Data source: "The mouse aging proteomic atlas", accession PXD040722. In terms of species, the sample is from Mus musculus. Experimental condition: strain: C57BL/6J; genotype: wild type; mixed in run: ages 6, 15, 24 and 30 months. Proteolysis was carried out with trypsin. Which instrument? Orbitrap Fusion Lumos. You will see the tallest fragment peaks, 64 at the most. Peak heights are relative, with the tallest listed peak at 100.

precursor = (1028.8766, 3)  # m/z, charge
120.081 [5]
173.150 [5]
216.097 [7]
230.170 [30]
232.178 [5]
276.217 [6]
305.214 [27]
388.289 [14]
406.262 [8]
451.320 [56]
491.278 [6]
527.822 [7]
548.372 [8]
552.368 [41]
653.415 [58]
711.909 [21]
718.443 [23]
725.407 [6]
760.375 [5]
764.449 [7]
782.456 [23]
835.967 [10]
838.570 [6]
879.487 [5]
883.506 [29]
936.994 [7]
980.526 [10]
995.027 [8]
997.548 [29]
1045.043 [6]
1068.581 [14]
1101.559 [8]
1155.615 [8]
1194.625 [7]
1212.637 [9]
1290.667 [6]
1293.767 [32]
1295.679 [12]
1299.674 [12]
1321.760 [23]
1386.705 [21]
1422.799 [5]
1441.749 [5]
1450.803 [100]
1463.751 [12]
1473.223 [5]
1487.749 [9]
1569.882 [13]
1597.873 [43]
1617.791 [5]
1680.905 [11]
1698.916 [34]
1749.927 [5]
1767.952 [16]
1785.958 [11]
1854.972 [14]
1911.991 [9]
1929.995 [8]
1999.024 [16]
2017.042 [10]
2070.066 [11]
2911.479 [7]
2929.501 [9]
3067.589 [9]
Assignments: 120.081 is F immonium, 216.097 is internal-NT, 305.214 is cleaved tag, 406.262 is b1, 451.320 is y1, 527.822 is b4++, 552.368 is y2, 653.415 is y3, 764.449 is y4-H2O, 782.456 is y4, 838.570 is b2, 883.506 is y5, 936.994 is b12++, 980.526 is y6-NH3, 997.548 is y6, 1068.581 is y7, 1101.559 is b16++, 1155.615 is y8, 1194.625 is y9-H2O, 1212.637 is y9, 1293.767 is a7, 1299.674 is y10, 1321.760 is b7, 1386.705 is y11, 1422.799 is a8, 1450.803 is b8, 1487.749 is y12, 1569.882 is a9, 1597.873 is b9, 1617.791 is y13-NH3, 1680.905 is b10-H2O, 1698.916 is b10, 1767.952 is b11-H2O, 1785.958 is b11, 1854.972 is b12-H2O, 1911.991 is b13-H2O, 1929.995 is b13, 1999.024 is b14-H2O, 2017.042 is b14, 2070.066 is b15-H2O
Candidate: (tmtpro)-TK(tmtpro)SEN(-nh3)GLEFTSSGSANTETTK(tmtpro), 0.70
Precursor neutral mass: 3083.608 Da